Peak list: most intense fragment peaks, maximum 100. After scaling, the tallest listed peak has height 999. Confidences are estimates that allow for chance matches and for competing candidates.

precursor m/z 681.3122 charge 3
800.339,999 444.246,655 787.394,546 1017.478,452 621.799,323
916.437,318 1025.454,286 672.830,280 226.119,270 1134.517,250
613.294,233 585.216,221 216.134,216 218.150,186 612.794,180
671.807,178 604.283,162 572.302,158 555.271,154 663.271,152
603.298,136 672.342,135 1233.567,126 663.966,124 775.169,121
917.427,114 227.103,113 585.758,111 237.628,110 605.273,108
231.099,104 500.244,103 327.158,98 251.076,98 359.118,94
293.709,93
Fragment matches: 218.150 y2 +AK, 444.246 y4 +PE, 572.302 y5 +Q, 787.394 y7 +SQ, 916.437 y8 +E, 1017.478 y9 +T, 621.799 y11^2 +PQ, 216.134 b2 +KS, 800.339 b7, 1025.454 b9 +PQ, 500.244 y9-H2O^2, 612.794 y11-H2O^2, 613.294 y11-NH3^2, 226.119 internal PQ, 227.103 internal PE, 231.099 internal TE, 359.118 internal NED, 585.216 internal PENED
Putative peptide: KSPENEDPQTESQQPEAK, probable
Chemical formula: C83H132N24O36 | Error: -4.3 ppm | Explained intensity: 68% | Cleavages seen: 8 of 17 | Neutral mass: 2040.915 Da | Order not fixed by the main ion series: K1-S2, P3-D7, P8-Q9, S12-Q13, P15-E16, A17-K18

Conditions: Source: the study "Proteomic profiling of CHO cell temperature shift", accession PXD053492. The sample derives from Cricetulus griseus. The sample: strain: CHO-K1 (monoclonal antibody producing); material: cells; medium: SFM-II; treatment: temperature shift to 31 °C. Enzyme: trypsin. MS instrument: Orbitrap Eclipse | fragmentation: HCD.